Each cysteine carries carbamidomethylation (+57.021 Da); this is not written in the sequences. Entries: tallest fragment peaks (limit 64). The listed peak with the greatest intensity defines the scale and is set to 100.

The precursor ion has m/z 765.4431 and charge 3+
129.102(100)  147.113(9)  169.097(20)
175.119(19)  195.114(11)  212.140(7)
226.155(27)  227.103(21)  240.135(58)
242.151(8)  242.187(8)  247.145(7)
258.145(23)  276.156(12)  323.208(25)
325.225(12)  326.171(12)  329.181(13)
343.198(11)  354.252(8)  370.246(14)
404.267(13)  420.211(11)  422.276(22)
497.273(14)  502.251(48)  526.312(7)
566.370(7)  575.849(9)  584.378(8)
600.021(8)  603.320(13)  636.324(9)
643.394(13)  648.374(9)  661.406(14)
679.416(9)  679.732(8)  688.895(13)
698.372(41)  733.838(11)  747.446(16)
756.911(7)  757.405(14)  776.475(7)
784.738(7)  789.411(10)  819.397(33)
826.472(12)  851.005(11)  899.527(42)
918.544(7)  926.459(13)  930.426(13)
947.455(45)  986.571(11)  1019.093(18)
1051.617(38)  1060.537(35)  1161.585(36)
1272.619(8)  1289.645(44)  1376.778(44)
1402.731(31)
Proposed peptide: KEPAAPPKVPEVPKKPVPEEK, probability 99%
Modified residues: none
Elemental formula: C106H176N26O30
Calculated monoisotopic mass: 2293.3046 Da
Mass error: +1.3 ppm
Matched intensity: 52%
Bonds covered: 11 of 20
Order taken from the database: K1-E2, P3-A5, P7-V9, P10-E11, P13-K14, P16-V17, P18-E19
Identified fragments: 129.102: y1-18; 147.113: y1; 169.097: b3-18^2; 240.135: b2-18; 258.145: b2; 276.156: y2; 323.208: internal PPK; 325.225: internal PKV; 326.171: internal VPE; 354.252: internal PKK; 422.276: internal PPKV; 497.273: b5; 502.251: y4; 526.312: y9^2; 575.849: y10^2; 648.374: internal PPKVPE; 679.416: internal PEVPKK; 679.732: y19^3; 688.895: y12^2; 698.372: y6; 826.472: y7; 851.005: y15^2; 899.527: y16^2; 918.544: b9; 1019.093: y19^2; 1051.617: y9; 1376.778: y12

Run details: This one is from Homo sapiens. Recorded for this sample: clinical group: histologically normal; time: fetal; material: heart; extract: basic reversed-phase peptide fractionation; method: basic reversed-phase fractionation, LTQ Orbitrap Elite; fraction: 22. Protease used: trypsin. How were the ions fragmented? By HCD.